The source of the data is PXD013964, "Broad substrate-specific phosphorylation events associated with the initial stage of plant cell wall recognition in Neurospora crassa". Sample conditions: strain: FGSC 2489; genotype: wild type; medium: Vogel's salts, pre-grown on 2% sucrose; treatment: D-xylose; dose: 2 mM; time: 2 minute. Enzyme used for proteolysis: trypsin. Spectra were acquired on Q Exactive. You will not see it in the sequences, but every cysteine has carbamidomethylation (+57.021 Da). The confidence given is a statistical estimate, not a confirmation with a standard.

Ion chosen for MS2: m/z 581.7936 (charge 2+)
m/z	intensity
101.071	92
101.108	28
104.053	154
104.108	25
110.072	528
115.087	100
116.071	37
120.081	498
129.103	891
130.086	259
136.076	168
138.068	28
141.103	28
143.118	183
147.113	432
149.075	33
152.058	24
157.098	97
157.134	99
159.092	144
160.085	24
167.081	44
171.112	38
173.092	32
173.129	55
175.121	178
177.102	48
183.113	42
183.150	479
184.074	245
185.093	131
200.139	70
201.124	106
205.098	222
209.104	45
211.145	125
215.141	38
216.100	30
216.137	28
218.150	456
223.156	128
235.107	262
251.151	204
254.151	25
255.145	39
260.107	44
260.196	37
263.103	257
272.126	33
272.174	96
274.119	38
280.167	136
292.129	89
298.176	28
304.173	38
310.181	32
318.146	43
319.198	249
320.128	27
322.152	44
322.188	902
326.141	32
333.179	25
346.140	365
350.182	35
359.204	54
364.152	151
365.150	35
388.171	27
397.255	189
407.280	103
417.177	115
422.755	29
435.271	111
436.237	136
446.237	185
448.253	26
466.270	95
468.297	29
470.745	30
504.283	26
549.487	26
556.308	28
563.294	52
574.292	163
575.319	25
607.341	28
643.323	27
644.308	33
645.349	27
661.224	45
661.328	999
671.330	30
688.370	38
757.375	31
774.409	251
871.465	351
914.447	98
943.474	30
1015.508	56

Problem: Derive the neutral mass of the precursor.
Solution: 1161.573 Da = 2 × (m/z − 1.00728).

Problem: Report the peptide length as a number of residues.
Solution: Its length is 11 residues.

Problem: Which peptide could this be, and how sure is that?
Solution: FGSPISQSPSR
Chance of being right: 98%

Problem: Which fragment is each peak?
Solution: 101.071: Q immonium | 120.081: F immonium | 175.121: y1+ | 177.102: a2+ | 205.098: b2+ | 272.126: internal SPS | 274.119: b3-H2O+ | 280.167: internal SPI-H2O | 292.129: b3+ | 298.176: internal SPI | 359.204: y3+ | 436.237: y8++ | 446.237: y4+ | 470.745: y9-H2O++ | 574.292: y5+ | 643.323: y6-H2O+ | 644.308: y6-NH3+ | 661.328: y6+ | 757.375: y7-NH3+ | 774.409: y7+ | 871.465: y8+ | 1015.508: y10+

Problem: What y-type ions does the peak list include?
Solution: y1, y3, y4, y5, y6, y7, y8 and y10.

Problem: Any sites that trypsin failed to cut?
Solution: There are none.

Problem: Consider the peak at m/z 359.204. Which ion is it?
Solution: You are looking at y3+ at m/z 359.204, which corresponds to the last 3 residues (PSR), charge 1+.

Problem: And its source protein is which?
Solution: Spindle poison sensitivity protein Scp3 (NCU05007, Q7RWD0), residues 414 to 424.